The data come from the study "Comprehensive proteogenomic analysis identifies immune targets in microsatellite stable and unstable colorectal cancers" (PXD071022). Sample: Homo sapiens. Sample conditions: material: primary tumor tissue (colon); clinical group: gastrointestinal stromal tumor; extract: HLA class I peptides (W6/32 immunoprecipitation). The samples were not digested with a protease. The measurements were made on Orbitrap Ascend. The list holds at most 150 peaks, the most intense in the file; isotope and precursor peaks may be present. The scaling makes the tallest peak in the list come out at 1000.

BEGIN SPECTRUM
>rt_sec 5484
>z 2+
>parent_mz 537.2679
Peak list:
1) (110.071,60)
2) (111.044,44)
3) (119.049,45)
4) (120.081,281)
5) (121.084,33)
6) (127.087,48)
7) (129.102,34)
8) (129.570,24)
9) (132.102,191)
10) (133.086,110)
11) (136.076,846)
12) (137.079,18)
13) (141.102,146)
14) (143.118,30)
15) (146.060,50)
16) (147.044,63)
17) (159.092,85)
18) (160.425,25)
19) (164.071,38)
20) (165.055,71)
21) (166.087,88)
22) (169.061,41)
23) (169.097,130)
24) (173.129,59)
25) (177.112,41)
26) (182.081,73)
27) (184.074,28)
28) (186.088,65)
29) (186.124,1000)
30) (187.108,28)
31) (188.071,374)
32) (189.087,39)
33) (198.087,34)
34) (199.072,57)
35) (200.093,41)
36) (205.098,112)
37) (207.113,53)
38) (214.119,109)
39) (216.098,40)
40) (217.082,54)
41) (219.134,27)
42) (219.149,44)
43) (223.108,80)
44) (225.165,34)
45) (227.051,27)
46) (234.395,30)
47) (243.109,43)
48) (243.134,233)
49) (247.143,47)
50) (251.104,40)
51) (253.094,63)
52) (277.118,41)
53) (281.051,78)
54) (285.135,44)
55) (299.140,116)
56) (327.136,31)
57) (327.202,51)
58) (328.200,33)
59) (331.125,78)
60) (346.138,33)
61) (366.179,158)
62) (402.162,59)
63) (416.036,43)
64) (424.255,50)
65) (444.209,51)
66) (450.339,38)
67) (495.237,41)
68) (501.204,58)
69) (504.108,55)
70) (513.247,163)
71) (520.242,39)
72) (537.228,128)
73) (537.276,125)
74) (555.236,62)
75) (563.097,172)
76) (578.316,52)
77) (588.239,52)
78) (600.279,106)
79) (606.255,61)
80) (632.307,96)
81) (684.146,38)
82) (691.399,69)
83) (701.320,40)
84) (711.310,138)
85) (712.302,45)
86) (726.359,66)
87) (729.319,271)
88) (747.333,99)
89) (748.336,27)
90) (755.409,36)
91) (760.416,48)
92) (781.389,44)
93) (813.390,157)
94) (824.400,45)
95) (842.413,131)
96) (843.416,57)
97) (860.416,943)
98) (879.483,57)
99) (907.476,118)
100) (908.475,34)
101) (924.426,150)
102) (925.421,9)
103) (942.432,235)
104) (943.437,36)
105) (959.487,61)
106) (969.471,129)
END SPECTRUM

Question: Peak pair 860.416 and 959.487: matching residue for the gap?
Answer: The two peaks differ by 99.071; this matches valine (V), residue mass 99.068.

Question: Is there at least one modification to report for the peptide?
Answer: No, none.

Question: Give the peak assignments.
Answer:
y1 132.102
y5 632.307
y6 747.333
y7 860.416
y8 959.487
b2 214.119
b3 327.202
b6 726.359
b7 813.390
b8 942.432
y2-18 243.134
y6-18 729.319
y7-18 842.413
b8-18 924.426
a2 186.124
int SE-28 189.087
int SE-18 199.072
int SE 217.082
int DH 253.094
int HF 285.135
int LDH 366.179
int LDHF 513.247
Imm-H 110.071
Imm-F 120.081
Imm-F 13C 121.084
y6 13C 748.336
y7-18 13C 843.416
b8 13C 943.437

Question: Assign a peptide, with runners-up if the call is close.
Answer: NVLDHFSEL (99%)

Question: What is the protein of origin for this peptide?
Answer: Clustered mitochondria protein homolog (CLUH, O75153), residues 96 to 104.

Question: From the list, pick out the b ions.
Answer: b2, b3, b6, b7 and b8.